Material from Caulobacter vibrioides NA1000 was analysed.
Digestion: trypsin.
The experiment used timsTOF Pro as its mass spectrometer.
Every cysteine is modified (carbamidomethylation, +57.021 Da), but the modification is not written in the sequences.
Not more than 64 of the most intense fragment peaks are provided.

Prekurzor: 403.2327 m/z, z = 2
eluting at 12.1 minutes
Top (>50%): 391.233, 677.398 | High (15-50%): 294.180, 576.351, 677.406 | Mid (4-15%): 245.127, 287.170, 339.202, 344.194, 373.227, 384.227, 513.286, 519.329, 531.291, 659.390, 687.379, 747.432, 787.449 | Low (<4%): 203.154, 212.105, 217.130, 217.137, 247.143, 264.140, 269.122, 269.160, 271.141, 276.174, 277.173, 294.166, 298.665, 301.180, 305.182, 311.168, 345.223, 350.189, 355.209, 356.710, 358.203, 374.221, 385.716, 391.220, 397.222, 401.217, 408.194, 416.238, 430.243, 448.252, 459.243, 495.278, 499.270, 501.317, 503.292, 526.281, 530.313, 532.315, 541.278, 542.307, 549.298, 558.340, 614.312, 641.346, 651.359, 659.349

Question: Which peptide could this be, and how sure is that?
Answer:
1. GATGKPFK (0.99)

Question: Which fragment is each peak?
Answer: 294.180 [y(2)], 391.233 [y(3)], 519.329 [y(4)], 576.351 [y(5)], 677.398 [y(6)], 339.202 [y(6)++], 659.349 [b(7)], 501.317 [y(4)-H2O], 659.390 [y(6)-H2O], 212.105 [b(3)-H2O], 269.122 [b(4)-H2O], 397.222 [b(5)-H2O], 641.346 [b(7)-H2O], 245.127 [internal-PF], 269.160 [internal-TGK-H2O], 287.170 [internal-TGK], 430.243 [internal-GKPF]

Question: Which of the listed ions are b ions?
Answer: b7.

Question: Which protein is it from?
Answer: Glucose-6-phosphate isomerase (pgi, B8GY92), residues 136 to 143.